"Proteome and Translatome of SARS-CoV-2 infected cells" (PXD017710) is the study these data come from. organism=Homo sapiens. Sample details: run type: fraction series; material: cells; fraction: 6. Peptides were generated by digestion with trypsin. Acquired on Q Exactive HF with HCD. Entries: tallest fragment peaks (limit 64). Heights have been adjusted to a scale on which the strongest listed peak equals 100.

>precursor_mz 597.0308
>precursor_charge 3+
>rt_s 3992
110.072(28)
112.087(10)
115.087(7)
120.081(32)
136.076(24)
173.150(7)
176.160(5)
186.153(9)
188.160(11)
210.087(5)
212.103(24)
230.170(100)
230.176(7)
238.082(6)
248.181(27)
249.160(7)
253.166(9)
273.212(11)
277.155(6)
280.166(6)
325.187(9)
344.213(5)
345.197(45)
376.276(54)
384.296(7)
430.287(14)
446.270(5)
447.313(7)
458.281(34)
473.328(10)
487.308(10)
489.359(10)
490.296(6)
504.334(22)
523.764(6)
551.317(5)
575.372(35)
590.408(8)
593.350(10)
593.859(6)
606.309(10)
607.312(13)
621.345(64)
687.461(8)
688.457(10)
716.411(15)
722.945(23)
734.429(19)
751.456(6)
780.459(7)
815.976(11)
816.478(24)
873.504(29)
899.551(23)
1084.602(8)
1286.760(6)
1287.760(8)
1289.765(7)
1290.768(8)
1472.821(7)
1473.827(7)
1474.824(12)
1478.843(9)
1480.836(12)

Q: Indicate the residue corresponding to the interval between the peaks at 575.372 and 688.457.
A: The two peaks differ by 113.085; this matches leucine or isoleucine (L/I), residue mass 113.084.

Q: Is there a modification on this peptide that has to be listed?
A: Yes, the following: a TMT 6/10/11-plex tag on the N-terminus and a TMT 6/10/11-plex tag on K11.

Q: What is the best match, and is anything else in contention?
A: [TMT6plex]-DLYIRPNIAQK[TMT6plex] - high, 99%

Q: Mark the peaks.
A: 230.170 = whole tag, 621.345 = b3, 376.276 = y1, 345.197 = b1, 575.372 = y3, 458.281 = b2, 873.504 = b5-NH3, 212.103 = int(PN), 136.076 = Y immonium, 899.551 = y6, 722.945 = y10++, 504.334 = y2, 734.429 = b4, 430.287 = a2, 688.457 = y4, 487.308 = y2-NH3, 593.350 = a3, 112.087 = R-NH3 immonium, 325.187 = int(PNI), 1084.602 = b7-NH3, 249.160 = int(LY-CO), 277.155 = int(LY), 551.317 = b7++